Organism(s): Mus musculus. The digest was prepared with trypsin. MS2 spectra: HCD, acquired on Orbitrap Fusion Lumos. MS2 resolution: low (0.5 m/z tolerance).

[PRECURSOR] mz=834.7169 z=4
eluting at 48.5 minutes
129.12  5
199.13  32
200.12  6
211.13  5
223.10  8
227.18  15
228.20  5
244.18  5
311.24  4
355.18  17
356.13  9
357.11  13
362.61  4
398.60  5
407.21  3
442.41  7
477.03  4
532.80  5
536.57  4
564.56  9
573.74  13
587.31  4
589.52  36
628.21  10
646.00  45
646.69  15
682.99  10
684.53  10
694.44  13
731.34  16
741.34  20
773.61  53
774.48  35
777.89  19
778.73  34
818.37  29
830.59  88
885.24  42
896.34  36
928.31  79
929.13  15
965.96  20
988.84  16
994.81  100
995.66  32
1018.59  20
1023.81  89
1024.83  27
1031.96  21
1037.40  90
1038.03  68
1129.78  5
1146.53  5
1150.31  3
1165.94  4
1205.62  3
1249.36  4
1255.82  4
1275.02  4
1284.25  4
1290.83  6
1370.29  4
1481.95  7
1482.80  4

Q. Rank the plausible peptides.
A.
  LLQSLESLHRIPSAPVIPTHQTSVTTERPK 0.99

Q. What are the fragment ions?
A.
m/z 129.12: y1-H2O+
m/z 199.13: a2+
m/z 227.18: b2+
m/z 244.18: y2+
m/z 355.18: b3+
m/z 442.41: b4+
m/z 573.74: y10++
m/z 589.52: b10++
m/z 646.00: b11++
m/z 682.99: y19+++
m/z 684.53: b6+
m/z 694.44: b12++
m/z 731.34: y6+
m/z 741.34: y13++
m/z 773.61: b14++ or b21+++
m/z 818.37: y22+++
m/z 885.24: y24+++
m/z 896.34: y16++
m/z 928.31: b17++
m/z 965.96: y26+++ or y18-H2O++
m/z 994.81: y27+++
m/z 1018.59: y9+
m/z 1023.81: y19++
m/z 1037.40: y28+++
m/z 1146.53: y10+
m/z 1290.83: b11+
m/z 1481.95: y13+
m/z 1482.80: y13+ M+1

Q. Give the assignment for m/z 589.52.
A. At m/z 589.52 the ion is b10++, which denotes the first 10 residues (LLQSLESLHR), charge 2+.

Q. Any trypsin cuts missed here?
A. Uncut after R10; total 1.

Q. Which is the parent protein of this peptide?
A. Oxysterol-binding protein (Osbpl7, A2A716), residues 209 to 238.